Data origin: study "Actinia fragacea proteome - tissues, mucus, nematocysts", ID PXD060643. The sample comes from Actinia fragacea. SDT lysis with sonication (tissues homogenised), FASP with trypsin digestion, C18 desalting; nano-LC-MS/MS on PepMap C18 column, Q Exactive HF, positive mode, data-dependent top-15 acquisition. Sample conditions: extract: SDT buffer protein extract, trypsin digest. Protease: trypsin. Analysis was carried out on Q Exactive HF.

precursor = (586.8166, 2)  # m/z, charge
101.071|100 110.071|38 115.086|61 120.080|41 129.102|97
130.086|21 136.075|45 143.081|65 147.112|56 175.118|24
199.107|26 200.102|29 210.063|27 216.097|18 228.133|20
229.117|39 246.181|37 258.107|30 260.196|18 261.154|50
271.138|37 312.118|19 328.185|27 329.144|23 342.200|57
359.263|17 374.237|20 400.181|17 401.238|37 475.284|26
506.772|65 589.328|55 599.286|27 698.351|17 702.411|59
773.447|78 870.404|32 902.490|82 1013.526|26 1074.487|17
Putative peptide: AAQEALNTLNK
Match confidence: 99%
Modifications: none
Formula: C49H85N15O18
Theoretical neutral mass: 1171.6197 Da
Precursor mass error: -0.9 ppm
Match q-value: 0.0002
Observed mass: 1171.619 Da
Specificity: one end was not made by the enzyme
Stretches of unproven order: none
Assignments: 147.112 y1 | 261.154 y2 | 374.237 y3 | 475.284 y4 | 589.328 y5 | 702.411 y6 | 773.447 y7 | 902.490 y8 | 143.081 b2 | 271.138 b3 | 400.181 b4 | 129.102 y1-H2O | 130.086 y1-NH3 | 1013.526 y9-NH3 | 506.772 y9-H2O²⁺ | 115.086 a2 | 200.102 internal AQ | 216.097 internal NT | 228.133 internal LN | 258.107 internal QE | 329.144 internal AQE | 101.071 Q immonium